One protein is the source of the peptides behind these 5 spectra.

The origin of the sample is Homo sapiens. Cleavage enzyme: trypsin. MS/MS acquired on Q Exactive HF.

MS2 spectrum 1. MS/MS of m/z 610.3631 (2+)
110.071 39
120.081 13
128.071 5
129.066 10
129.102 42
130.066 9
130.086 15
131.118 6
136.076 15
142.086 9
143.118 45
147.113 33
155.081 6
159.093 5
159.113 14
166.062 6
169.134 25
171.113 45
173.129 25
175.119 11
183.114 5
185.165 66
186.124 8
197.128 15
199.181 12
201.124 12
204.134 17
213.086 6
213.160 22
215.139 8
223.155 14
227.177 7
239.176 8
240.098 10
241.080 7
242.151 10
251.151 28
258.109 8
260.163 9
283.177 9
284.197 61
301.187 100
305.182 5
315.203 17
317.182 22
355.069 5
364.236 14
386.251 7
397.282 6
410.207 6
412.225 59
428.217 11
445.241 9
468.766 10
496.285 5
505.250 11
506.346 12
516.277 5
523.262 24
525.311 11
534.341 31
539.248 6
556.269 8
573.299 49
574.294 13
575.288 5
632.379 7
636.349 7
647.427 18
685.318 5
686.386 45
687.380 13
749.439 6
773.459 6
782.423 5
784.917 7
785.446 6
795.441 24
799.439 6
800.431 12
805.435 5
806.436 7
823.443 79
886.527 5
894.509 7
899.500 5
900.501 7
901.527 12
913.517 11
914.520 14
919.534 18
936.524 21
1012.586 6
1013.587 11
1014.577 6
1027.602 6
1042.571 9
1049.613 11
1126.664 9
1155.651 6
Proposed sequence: GILIHIGSQPGK - 99%
Ion assignments:
| m/z | ion |
|---|---|
| 110.071 | imm. H |
| 129.102 | y1-H2O |
| 130.086 | y1-NH3 |
| 143.118 | a2 |
| 147.113 | y1 |
| 155.081 | PG internal |
| 171.113 | b2 |
| 186.124 | y2-H2O |
| 199.181 | IL-CO internal |
| 204.134 | y2 |
| 223.155 | IH-CO internal |
| 227.177 | IL internal |
| 251.151 | IH internal |
| 283.177 | y3-H2O |
| 284.197 | b3 |
| 301.187 | y3 |
| 364.236 | LIH internal |
| 397.282 | b4 |
| 412.225 | y8^2+ |
| 468.766 | y9^2+ |
| 506.346 | a5 |
| 516.277 | y5 |
| 525.311 | y10^2+ |
| 534.341 | b5 |
| 556.269 | y6-NH3 |
| 573.299 | y6 |
| 647.427 | b6 |
| 686.386 | y7 |
| 773.459 | b8-H2O |
| 805.435 | y8-H2O |
| 823.443 | y8 |
| 901.527 | b9-H2O |
| 919.534 | b9 |
| 936.524 | y9 |
| 1049.613 | y10 |

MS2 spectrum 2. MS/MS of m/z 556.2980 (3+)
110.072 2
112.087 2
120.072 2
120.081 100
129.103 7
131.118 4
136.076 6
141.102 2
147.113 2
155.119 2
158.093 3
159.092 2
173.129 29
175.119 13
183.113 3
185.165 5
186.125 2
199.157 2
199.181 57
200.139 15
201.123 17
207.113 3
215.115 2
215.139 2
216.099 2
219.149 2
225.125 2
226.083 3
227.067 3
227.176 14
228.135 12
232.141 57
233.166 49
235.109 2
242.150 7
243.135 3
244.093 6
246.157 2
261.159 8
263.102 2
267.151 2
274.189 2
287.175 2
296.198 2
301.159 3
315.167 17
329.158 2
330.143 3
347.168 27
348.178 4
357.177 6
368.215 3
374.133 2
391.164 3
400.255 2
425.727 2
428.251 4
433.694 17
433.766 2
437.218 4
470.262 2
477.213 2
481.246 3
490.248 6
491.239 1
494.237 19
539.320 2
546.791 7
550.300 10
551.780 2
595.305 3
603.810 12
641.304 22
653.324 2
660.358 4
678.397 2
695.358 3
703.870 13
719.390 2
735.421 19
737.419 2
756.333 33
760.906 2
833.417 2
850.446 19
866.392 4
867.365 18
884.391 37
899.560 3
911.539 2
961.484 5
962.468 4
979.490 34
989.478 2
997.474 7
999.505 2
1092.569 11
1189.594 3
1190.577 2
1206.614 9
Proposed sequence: FISLNIEDGKLM[Dioxidation]VR - 90%
Ion assignments:
| m/z | ion |
|---|---|
| 112.087 | imm. R-NH3 |
| 120.081 | imm. F |
| 158.093 | y1-NH3 |
| 175.119 | y1 |
| 233.166 | a2 |
| 261.159 | b2 |
| 274.189 | y2 |
| 315.167 | SLN internal |
| 357.177 | NIE internal |
| 368.215 | y6^2+ |
| 425.727 | y7^2+ |
| 428.251 | ISLN internal |
| 437.218 | y3 |
| 470.262 | LNIE internal |
| 481.246 | y8-H2O^2+ |
| 490.248 | y8^2+ |
| 546.791 | y9^2+ |
| 550.300 | y4 |
| 603.810 | y10^2+ |
| 660.358 | y11^2+ |
| 678.397 | y5 |
| 695.358 | y12-NH3^2+ |
| 703.870 | y12^2+ |
| 735.421 | y6 |
| 833.417 | y7-NH3 |
| 850.446 | y7 |
| 961.484 | y8-H2O |
| 962.468 | y8-NH3 |
| 979.490 | y8 |
| 1092.569 | y9 |
| 1189.594 | y10-NH3 |
| 1206.614 | y10 |

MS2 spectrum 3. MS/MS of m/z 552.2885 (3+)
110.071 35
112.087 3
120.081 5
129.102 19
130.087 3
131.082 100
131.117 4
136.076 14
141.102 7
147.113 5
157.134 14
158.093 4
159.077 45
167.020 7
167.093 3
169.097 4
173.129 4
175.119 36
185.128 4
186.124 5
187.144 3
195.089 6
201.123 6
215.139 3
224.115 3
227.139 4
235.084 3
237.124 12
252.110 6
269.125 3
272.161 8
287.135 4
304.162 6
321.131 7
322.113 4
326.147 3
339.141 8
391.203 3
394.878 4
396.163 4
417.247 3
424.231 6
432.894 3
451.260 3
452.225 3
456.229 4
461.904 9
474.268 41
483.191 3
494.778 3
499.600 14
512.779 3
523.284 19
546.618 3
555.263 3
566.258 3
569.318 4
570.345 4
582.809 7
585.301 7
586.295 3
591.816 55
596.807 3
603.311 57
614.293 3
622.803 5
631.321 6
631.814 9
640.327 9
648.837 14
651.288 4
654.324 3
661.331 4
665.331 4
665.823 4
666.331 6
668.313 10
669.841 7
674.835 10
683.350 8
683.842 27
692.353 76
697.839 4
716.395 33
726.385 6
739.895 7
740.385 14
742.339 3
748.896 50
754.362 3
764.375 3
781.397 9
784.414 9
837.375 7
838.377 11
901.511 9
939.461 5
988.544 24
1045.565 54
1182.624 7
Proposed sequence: SAISNHGSK[Carbamidomethyl]IEGLER - 90%
Ion assignments:
| m/z | ion |
|---|---|
| 110.071 | imm. H |
| 112.087 | imm. R-NH3 |
| 131.082 | a2 |
| 157.134 | AI-CO internal |
| 158.093 | y1-NH3 |
| 159.077 | b2 |
| 167.093 | HG-CO internal |
| 173.129 | IS-CO internal |
| 175.119 | y1 |
| 185.128 | AI internal |
| 195.089 | HG internal |
| 201.123 | IS internal |
| 224.115 | NH-CO internal |
| 252.110 | NH internal |
| 272.161 | b3 |
| 287.135 | y2-NH3 |
| 304.162 | y2 |
| 321.131 | SNH-H2O internal |
| 339.141 | SNH internal |
| 396.163 | SNHG internal |
| 417.247 | y3 |
| 451.260 | y7^2+ |
| 452.225 | ISNH internal |
| 461.904 | y12^3+ |
| 474.268 | y4 |
| 494.778 | y8^2+ |
| 499.600 | y13^3+ |
| 523.284 | y9^2+ |
| 546.618 | parent-NH3^3+ |
| 582.809 | y10-H2O^2+ |
| 585.301 | y5-H2O |
| 591.816 | y10^2+ |
| 603.311 | y5 |
| 640.327 | y11-NH3^2+ |
| 648.837 | y11^2+ |
| 683.350 | y12-H2O^2+ |
| 683.842 | y12-NH3^2+ |
| 692.353 | y12^2+ |
| 716.395 | y6 |
| 739.895 | y13-H2O^2+ |
| 740.385 | y13-NH3^2+ |
| 748.896 | y13^2+ |
| 784.414 | y14^2+ |
| 901.511 | y7 |
| 939.461 | b9 |
| 988.544 | y8 |
| 1045.565 | y9 |
| 1182.624 | y10 |

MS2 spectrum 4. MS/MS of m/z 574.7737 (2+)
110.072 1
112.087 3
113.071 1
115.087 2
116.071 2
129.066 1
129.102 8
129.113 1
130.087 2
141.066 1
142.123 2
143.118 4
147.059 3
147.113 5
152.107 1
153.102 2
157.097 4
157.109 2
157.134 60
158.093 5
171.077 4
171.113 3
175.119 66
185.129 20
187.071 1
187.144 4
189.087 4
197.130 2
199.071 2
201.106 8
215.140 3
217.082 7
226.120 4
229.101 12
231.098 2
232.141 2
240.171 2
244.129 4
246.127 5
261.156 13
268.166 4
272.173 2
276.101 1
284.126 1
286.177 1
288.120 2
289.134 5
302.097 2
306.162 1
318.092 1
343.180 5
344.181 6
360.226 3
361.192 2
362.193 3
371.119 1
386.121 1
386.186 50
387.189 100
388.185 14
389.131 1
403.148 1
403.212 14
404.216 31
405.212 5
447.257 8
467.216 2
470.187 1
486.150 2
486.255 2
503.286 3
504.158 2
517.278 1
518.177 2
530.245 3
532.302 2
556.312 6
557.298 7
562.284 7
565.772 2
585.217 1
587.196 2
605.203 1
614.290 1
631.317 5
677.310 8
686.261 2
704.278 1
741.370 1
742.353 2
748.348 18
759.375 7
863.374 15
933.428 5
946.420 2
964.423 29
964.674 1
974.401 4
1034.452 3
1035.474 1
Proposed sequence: ALTDADN[Deamidated]SVNK - 99%
Ion assignments:
| m/z | ion |
|---|---|
| 129.102 | y1-H2O |
| 130.087 | y1-NH3 |
| 147.113 | y1 |
| 157.134 | a2 |
| 185.129 | b2 |
| 244.129 | y2-NH3 |
| 261.156 | y2 |
| 268.166 | b3-H2O |
| 286.177 | b3 |
| 288.120 | TDA internal |
| 302.097 | DAD internal |
| 318.092 | DN[Deamidated]S internal |
| 360.226 | y3 |
| 389.131 | ADN[Deamidated]S internal |
| 403.148 | TDAD internal |
| 447.257 | y4 |
| 562.284 | y5 |
| 565.772 | parent-H2O^2+ |
| 677.310 | y6 |
| 748.348 | y7 |
| 863.374 | y8 |
| 946.420 | y9-H2O |
| 964.423 | y9 |

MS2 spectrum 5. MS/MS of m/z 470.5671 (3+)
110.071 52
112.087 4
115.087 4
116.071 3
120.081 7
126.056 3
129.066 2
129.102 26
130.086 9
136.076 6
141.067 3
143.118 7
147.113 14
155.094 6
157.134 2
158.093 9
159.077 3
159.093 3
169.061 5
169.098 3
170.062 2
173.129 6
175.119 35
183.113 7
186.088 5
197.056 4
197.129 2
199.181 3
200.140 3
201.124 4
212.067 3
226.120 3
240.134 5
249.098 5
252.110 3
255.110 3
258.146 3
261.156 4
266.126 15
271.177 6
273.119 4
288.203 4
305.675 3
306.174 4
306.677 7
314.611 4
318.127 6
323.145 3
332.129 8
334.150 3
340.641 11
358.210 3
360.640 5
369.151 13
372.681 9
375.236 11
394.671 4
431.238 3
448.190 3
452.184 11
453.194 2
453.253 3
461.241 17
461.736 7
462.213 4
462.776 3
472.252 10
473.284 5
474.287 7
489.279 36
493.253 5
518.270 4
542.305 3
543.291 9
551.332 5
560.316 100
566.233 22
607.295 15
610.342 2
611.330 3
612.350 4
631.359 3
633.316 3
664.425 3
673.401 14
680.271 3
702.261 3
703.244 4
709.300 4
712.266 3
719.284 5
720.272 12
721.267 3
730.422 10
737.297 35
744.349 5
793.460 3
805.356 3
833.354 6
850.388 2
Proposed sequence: HQGENNGLANSIR - 99%
Ion assignments:
| m/z | ion |
|---|---|
| 110.071 | imm. H |
| 112.087 | imm. R-NH3 |
| 158.093 | y1-NH3 |
| 173.129 | SI-CO internal |
| 175.119 | y1 |
| 183.113 | SI-H2O internal |
| 186.088 | QG internal |
| 201.124 | SI internal |
| 249.098 | b2-NH3 |
| 255.110 | ANS-H2O internal |
| 266.126 | b2 |
| 271.177 | y2-NH3 |
| 273.119 | ANS internal |
| 288.203 | y2 |
| 323.145 | b3 |
| 332.129 | b6-NH3^2+ |
| 340.641 | b6^2+ |
| 358.210 | y3-NH3 |
| 360.640 | b7-NH3^2+ |
| 369.151 | b7^2+ |
| 375.236 | y3 |
| 452.184 | b4 |
| 472.252 | y4-NH3 |
| 489.279 | y4 |
| 542.305 | y5-H2O |
| 543.291 | y5-NH3 |
| 560.316 | y5 |
| 566.233 | b5 |
| 673.401 | y6 |
| 680.271 | b6 |
| 709.300 | a7 |
| 719.284 | b7-H2O |
| 720.272 | b7-NH3 |
| 730.422 | y7 |
| 737.297 | b7 |
| 833.354 | b8-NH3 |
| 850.388 | b8 |

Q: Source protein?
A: Laminin subunit alpha-3 (LAMA3, Q16787).